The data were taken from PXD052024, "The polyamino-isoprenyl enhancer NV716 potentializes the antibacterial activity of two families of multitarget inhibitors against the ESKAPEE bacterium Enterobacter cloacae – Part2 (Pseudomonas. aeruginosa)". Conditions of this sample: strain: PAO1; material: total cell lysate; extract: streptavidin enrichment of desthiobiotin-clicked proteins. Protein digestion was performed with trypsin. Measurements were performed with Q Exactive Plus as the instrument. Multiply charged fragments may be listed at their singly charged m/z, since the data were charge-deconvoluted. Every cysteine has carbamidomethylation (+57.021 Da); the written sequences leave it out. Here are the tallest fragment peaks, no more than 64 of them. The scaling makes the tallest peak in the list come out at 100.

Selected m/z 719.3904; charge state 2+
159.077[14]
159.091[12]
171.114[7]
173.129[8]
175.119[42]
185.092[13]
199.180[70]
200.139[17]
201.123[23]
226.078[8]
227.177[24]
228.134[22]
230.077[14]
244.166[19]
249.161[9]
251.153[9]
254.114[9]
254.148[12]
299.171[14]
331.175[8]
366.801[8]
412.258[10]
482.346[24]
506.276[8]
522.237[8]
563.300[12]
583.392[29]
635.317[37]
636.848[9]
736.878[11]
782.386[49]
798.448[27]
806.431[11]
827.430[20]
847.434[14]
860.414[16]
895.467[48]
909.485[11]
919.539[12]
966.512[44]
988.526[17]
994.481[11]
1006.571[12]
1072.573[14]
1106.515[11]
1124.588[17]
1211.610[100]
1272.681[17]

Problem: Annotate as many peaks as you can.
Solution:
  1211.610 y11
  199.180 a2
  782.386 y6
  895.467 y7
  966.512 y8
  175.119 y1
  635.317 y5
  227.177 b2
  201.123 int IS
  1124.588 y10
  159.077 int SA
  173.129 int IS-CO

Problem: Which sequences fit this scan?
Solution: LISSAALFPYAER - 99%

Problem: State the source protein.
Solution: Toluene tolerance protein (GNQ48_04290, A0A4U0JUU1), residues 45 to 57 (shared; other genes: 5).

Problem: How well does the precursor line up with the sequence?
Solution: The error is -0.1 ppm, given a calculated m/z of 719.3905.